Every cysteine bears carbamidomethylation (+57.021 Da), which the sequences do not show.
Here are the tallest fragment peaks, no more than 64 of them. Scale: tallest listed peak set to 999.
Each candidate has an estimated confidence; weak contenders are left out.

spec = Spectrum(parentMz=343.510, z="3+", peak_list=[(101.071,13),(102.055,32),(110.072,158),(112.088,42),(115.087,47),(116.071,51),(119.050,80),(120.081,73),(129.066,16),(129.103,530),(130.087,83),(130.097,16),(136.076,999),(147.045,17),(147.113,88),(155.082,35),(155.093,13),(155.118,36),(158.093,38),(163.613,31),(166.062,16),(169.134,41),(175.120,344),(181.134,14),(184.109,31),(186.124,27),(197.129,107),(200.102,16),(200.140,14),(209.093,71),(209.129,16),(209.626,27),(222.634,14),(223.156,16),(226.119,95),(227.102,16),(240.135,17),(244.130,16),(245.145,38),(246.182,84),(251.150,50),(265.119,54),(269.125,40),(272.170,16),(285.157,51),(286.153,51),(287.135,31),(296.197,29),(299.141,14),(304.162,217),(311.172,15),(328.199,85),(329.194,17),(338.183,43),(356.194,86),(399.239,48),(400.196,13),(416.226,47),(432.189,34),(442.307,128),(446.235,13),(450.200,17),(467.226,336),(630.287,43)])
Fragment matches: 101.071 [int GA-CO] | 102.055 [immonium E] | 112.088 [immonium R-NH3] | 120.081 [b3-H2O++] | 129.066 [int GA] | 136.076 [immonium Y] | 158.093 [y1-NH3] | 175.120 [y1] | 186.124 [int KG] | 200.102 [int GAA] | 200.140 [b2] | 240.135 [b3-NH3] | 286.153 [y2-H2O] | 287.135 [y2-NH3] | 304.162 [y2] | 311.172 [b4-NH3] | 328.199 [b4] | 399.239 [b5] | 450.200 [y3-NH3] | 467.226 [y3] | 630.287 [y4]
Shortlist:
1) AKGAAYYER	0.98
Molecular formula: C46H69N13O14
Theoretical neutral mass: 1027.5087 Da
Backbone bonds with an ion: 6 of 8
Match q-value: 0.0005

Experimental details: Species: Neurospora crassa. Experimental condition: strain: FGSC 2489; genotype: wild type; medium: Vogel's salts, pre-grown on 2% sucrose; treatment: D-xylose; dose: 2 mM; time: 2 minute. The proteins were cleaved with trypsin. The mass spectrometer used for acquisition was Q Exactive.